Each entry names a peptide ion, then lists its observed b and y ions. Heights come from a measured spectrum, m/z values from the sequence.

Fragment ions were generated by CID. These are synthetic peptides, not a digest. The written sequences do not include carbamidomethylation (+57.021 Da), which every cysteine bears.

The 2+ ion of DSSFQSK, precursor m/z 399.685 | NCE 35
147.113 (28) <y1>
203.066 (366) <b2>
234.145 (160) <y2>
255.140 (10) <y4^2>
290.098 (441) <b3>
298.656 (30) <y5^2>
342.172 (57) <y6^2>
362.203 (112) <y3>
437.167 (18) <b4>
509.272 (340) <y4>
565.225 (46) <b5>
596.304 (1000) <y5>
652.257 (29) <b6>
683.336 (10) <y6>

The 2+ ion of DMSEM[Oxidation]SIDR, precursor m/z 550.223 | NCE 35
175.119 (41) <y1>
247.075 (183) <b2>
290.146 (138) <y2>
319.152 (6) <y5^2>
334.107 (58) <b3>
383.674 (11) <y6^2>
403.230 (56) <y3>
427.190 (342) <y7^2>
463.149 (61) <b4>
490.262 (202) <y4>
492.710 (117) <y8^2>
610.185 (72) <b5>
637.297 (270) <y5>
697.217 (28) <b6>
766.340 (177) <y6>
810.301 (59) <b7>
853.372 (1000) <y7>
925.328 (50) <b8>
984.412 (1) <y8>

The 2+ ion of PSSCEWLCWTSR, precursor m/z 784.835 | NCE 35
262.151 (57) <y2>
272.124 (53) <b3>
363.199 (203) <y3>
432.155 (59) <b4>
504.740 (41) <y7^2>
549.278 (454) <y4>
561.197 (186) <b5>
569.261 (45) <y8^2>
649.276 (101) <y9^2>
709.309 (1000) <y5>
736.308 (147) <y11^2>
747.277 (190) <b6>
822.393 (724) <y6>
860.361 (256) <b7>
1008.472 (775) <y7>
1020.391 (118) <b8>
1137.515 (260) <y8>
1206.471 (92) <b9>
1297.545 (147) <y9>
1307.518 (45) <b10>
1384.577 (202) <y10>
1394.550 (44) <b11>
1471.609 (109) <y11>

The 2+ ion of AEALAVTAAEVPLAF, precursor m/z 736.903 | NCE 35
237.123 (62) <y2>
272.124 (15) <b3>
350.207 (18) <y3>
385.208 (38) <b4>
447.260 (565) <y4>
456.245 (87) <b5>
546.329 (212) <y5>
555.314 (447) <b6>
656.361 (190) <b7>
675.371 (302) <y6>
727.398 (1000) <b8>
746.408 (177) <y7>
798.436 (130) <b9>
817.445 (131) <y8>
918.493 (518) <y9>
927.478 (436) <b10>
1017.562 (114) <y10>
1026.547 (722) <b11>
1088.599 (52) <y11>
1123.599 (20) <b12>
1201.683 (12) <y12>
1236.683 (132) <b13>
1272.720 (2) <y13>
1307.721 (74) <b14>

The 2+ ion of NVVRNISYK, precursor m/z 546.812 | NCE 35
147.113 (1) <y1>
214.119 (124) <b2>
235.148 (2) <b4^2>
292.169 (108) <b5^2>
310.176 (421) <y2>
313.187 (56) <b3>
348.711 (17) <b6^2>
390.722 (8) <y6^2>
392.227 (38) <b7^2>
397.208 (384) <y3>
440.256 (343) <y7^2>
469.288 (108) <b4>
473.759 (28) <b8^2>
489.790 (180) <y8^2>
510.292 (70) <y4>
583.331 (123) <b5>
624.335 (96) <y5>
696.415 (550) <b6>
780.436 (174) <y6>
783.447 (992) <b7>
879.505 (494) <y7>
946.510 (1000) <b8>
978.573 (10) <y8>

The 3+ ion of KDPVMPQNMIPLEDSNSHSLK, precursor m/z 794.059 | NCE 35
244.129 (19) <b2>
260.197 (5) <y2>
286.149 (1) <b5^2>
286.164 (1) <y5^2>
334.675 (2) <b6^2>
341.182 (9) <b3>
343.185 (6) <y6^2>
347.229 (20) <y3>
386.701 (14) <y7^2>
440.250 (34) <b4>
444.215 (14) <y8^2>
455.726 (69) <b8^2>
484.288 (20) <y4>
508.736 (18) <y9^2>
521.246 (203) <b9^2>
565.278 (23) <y10^2>
571.291 (213) <b5>
571.320 (213) <y5>
577.788 (153) <b10^2>
613.804 (820) <y11^2>
626.315 (19) <b11^2>
668.344 (22) <b6>
670.346 (73) <y12^2>
682.857 (13) <b12^2>
685.363 (30) <y6>
735.867 (17) <y13^2>
747.378 (27) <b13^2>
772.395 (127) <y7>
796.402 (6) <b7>
804.892 (8) <b14^2>
848.408 (11) <b15^2>
856.917 (12) <y15^2>
887.422 (103) <y8>
905.444 (490) <y16^2>
910.445 (106) <b8>
948.945 (18) <b17^2>
970.964 (167) <y17^2>
1016.464 (123) <y9>
1017.475 (66) <b18^2>
1020.498 (26) <y18^2>
1041.486 (238) <b9>
1060.991 (58) <b19^2>
1069.024 (604) <y19^2>
1126.538 (264) <y20^2>
1129.548 (52) <y10>
1154.570 (439) <b10>
1226.601 (1000) <y11>
1251.622 (1) <b11>
1339.685 (29) <y12>
1364.707 (6) <b12>
1470.726 (4) <y13>
1493.749 (4) <b13>
1584.769 (4) <y14>
1608.776 (8) <b14>
1695.808 (1) <b15>
1712.827 (1) <y15>
1809.851 (3) <b16>
1809.880 (3) <y16>

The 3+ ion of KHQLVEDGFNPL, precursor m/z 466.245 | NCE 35
132.102 (1) <y1>
197.614 (1) <b3^2>
229.155 (225) <y2>
254.156 (1) <b4^2>
266.161 (3) <b2>
303.690 (19) <b5^2>
343.198 (10) <y3>
368.211 (12) <b6^2>
394.220 (2) <b3>
425.725 (6) <b7^2>
454.235 (8) <b8^2>
490.266 (3) <y4>
507.304 (4) <b4>
527.769 (45) <b9^2>
547.287 (2) <y5>
584.791 (1000) <b10^2>
606.372 (9) <b5>
633.317 (447) <b11^2>
662.314 (2) <y6>
735.415 (2) <b6>
791.357 (2) <y7>
850.442 (2) <b7>
890.425 (1) <y8>
907.463 (1) <b8>
1054.532 (1) <b9>
1131.568 (1) <y10>
1168.575 (1) <b10>